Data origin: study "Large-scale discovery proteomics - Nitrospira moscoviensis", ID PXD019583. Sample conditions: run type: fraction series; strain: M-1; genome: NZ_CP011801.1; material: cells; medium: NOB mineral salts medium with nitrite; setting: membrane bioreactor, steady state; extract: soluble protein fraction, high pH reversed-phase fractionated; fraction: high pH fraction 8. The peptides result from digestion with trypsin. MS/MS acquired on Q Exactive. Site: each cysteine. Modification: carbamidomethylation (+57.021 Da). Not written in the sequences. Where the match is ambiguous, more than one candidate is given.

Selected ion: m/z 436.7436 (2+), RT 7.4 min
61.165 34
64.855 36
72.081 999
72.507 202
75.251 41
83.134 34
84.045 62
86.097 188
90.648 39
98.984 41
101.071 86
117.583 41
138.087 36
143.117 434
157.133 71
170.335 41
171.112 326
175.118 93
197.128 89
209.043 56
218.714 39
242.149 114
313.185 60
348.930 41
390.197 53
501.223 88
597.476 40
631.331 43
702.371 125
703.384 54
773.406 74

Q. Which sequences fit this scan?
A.
  VAALQQDK 99%

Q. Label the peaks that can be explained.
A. 72.081 [V immonium], 84.045 [Q-NH3 immonium], 86.097 [L/I immonium], 101.071 [Q immonium], 143.117 [a2], 171.112 [b2], 242.149 [b3], 313.185 [internal ALQ], 390.197 [y3], 501.223 [y4-NH3], 631.331 [y5], 702.371 [y6], 773.406 [y7]

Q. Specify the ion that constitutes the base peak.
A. For m/z 72.081, the assignment is V immonium: the immonium ion of valine.

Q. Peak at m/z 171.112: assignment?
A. At m/z 171.112: b2, corresponding to the first 2 residues (VA), charge 1+.

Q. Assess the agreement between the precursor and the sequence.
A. From the calculated m/z, 436.7454, an error of -4.2 ppm follows.